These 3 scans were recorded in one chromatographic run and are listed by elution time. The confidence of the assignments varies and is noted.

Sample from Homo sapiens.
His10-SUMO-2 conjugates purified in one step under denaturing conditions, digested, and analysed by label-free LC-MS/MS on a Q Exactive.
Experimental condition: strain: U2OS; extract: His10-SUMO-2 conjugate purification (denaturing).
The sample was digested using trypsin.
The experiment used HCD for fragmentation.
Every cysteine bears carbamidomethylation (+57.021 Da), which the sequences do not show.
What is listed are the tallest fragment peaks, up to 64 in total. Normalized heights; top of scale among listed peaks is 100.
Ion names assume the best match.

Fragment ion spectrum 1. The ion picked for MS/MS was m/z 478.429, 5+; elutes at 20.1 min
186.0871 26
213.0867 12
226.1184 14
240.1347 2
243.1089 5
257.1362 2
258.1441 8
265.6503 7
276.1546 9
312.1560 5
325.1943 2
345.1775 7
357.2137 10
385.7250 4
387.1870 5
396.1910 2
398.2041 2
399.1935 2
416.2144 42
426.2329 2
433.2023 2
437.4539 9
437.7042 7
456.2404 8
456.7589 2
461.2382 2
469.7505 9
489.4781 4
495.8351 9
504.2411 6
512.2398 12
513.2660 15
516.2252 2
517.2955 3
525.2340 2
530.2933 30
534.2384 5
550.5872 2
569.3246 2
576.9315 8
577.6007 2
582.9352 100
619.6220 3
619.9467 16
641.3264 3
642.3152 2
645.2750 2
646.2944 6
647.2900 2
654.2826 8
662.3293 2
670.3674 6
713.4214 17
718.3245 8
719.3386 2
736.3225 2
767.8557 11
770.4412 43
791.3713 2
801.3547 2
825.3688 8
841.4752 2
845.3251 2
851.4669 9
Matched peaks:
- y14(3+), 582.94
- b4, 416.21
- b5, 513.27
- internal PQ, 226.12
- y12(3+), 512.24
- internal PD, 213.09
- y12(2+), 767.86
- internal VKE, 357.21
- y2, 276.15
- y11(2+), 718.32
- y10(2+), 654.28
- y13(2+), 825.37
- y2-H2O, 258.14
- b3, 345.18
- y4, 534.24
- y3-H2O, 387.19
- b6-H2O(2+), 312.16
- b6, 641.33
- y13(3+), 550.59
- b5(2+), 257.14
- y6, 791.37
- b4-H2O, 398.20
- y8(2+), 525.23
- y6(2+), 396.19
- b4-NH3, 399.19
- y4-H2O, 516.23
- y10-H2O(2+), 645.28
- y5, 662.33
Candidate sequences:
1. KTDAPQPDVKEEEEEKEEEK via the M+1 peak	very likely, 90%
Bonds covered: 13 of 19
Observed mass: 2387.109 Da (M+1 peak)

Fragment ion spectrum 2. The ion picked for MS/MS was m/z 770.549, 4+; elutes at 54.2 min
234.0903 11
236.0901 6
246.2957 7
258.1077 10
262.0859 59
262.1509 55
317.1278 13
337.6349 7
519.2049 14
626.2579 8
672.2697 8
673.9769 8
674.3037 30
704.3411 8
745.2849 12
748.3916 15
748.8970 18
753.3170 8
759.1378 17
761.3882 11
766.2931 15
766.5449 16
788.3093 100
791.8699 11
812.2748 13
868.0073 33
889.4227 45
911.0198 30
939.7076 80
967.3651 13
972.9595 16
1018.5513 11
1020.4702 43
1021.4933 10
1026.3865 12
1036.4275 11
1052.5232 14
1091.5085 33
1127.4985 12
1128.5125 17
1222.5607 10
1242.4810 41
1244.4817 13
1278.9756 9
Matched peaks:
- y13(2+), 788.31
- y23(3+), 939.71
- b2, 262.09
- y2, 262.15
- y4-H2O, 519.20
- y16(2+), 967.37
- y6, 812.27
- a2, 234.09
Candidate sequences:
1. TCSECQELHWGDPGLQCHACDCDSR via the M+1 peak	toss-up, 60%
Observed mass: 3078.167 Da (M+1 peak)

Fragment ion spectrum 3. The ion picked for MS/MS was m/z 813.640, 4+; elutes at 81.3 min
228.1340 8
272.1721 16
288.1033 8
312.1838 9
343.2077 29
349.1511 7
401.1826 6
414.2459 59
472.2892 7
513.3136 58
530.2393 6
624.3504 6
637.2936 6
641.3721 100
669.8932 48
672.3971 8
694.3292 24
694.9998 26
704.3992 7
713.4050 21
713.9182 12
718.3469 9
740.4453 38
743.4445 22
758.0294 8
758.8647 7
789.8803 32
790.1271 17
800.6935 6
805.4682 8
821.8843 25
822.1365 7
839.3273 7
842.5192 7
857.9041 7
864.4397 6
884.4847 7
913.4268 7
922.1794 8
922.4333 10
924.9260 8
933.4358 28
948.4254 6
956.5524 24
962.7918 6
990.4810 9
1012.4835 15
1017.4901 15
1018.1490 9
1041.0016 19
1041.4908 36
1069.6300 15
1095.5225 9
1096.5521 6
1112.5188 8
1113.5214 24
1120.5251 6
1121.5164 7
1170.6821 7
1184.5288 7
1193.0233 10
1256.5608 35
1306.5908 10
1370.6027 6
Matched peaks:
- y6, 641.37
- y4, 414.25
- y5, 513.31
- y7, 740.45
- b21(2+), 1256.56
- y14(2+), 789.88
- y3, 343.21
- y17(2+), 933.44
- b8, 1012.48
- y26(3+), 1017.49
- b9-H2O, 1095.52
- y17-NH3(2+), 924.93
- internal QV, 228.13
- b19(2+), 1112.52
- b3, 349.15
- b7, 913.43
- y20(2+), 1120.53
- b10(2+), 637.29
- y6-NH3, 624.35
Candidate sequences:
1. NSFWIHQVTCLGTEPHMANCQVQVAPAR	very likely, 90%
Bonds covered: 13 of 27
Observed mass: 3250.531 Da